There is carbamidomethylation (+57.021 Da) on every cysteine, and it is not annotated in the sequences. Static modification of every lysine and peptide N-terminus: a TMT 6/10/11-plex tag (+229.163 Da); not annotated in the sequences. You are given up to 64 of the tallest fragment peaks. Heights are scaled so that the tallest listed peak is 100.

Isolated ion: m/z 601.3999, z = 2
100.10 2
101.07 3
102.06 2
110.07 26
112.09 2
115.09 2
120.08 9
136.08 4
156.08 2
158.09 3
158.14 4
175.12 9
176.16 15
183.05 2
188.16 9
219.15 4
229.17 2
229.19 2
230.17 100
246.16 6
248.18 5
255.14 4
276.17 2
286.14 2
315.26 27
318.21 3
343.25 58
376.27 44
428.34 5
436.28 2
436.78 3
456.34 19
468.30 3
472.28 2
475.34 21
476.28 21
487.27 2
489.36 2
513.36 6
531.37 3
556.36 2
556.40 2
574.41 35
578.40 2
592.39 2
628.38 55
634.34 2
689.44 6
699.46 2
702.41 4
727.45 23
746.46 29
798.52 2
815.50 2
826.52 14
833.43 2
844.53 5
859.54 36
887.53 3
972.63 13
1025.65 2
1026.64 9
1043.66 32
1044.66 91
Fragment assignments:
376.27	y1 +K
475.34	y2 +V
574.41	y3 +V
689.44	y4 +D
746.46	y5 +G
859.54	y6 +L
343.25	b1 +L
456.34	b2 +L
513.36	b3 +G
628.38	b4 +D
727.45	b5 +V
826.52	b6 +V
556.40	y3-H2O
315.26	a1
428.34	a2
699.46	a5
798.52	a6
592.39	precursor-H2O++
286.14	internal LGD
230.17	intact tag
Putative peptide: LLGDVVK, probability 0.99
Elemental formula: C50[13C]8H102N10[15N]2O14 | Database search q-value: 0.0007 | Stretches of unproven order: none

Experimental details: Sample origin: Nematostella vectensis. Sample conditions: material: decellularized mesoglea (extracellular matrix). The digestion used trypsin. Note that the instrument was Q Exactive.